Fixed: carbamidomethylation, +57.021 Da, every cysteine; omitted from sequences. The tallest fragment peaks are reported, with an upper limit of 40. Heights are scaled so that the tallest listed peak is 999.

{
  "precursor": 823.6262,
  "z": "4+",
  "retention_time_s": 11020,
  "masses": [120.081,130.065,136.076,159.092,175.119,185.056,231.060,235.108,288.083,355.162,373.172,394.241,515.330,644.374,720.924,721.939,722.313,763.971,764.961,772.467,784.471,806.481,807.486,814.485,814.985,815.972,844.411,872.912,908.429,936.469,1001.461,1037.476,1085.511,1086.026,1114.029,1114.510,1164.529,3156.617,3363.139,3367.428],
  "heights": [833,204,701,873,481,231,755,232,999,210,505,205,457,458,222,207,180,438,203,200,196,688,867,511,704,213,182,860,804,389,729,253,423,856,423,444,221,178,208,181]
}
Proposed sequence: DDGISFSNQTGPAWAGSERDYTYEELLNR (firm)
PTMs: none
Formula: C142H207N39O52
Theoretical neutral mass: 3290.4752 Da
Explained intensity: 59%
Cleavages seen: 14 of 28
Measured neutral mass: 3290.476 Da
Ion assignments: 288.083 [b3] | 159.092 [imm(W)] | 872.912 [y14++] | 120.081 [imm(F)] | 908.429 [y15++] | 231.060 [b2] | 1001.461 [y16++] | 136.076 [imm(Y)] | 373.172 [int DGIS] | 175.119 [y1] | 644.374 [y5] | 515.330 [y4] | 1085.511 [y18++] | 1114.029 [y19++] | 936.469 [y7] | 235.108 [int SF] | 1164.529 [y20++] | 844.411 [y13++] | 722.313 [b7]

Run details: The sample was obtained from Homo sapiens. Experimental condition: material: fibroblast cells; treatment: interleukin 1-beta; extract: nuclear protein fraction; method: data-dependent LC-MS/MS, Q Exactive, label-free. Digestion enzyme: trypsin. Fragmentation was carried out by HCD.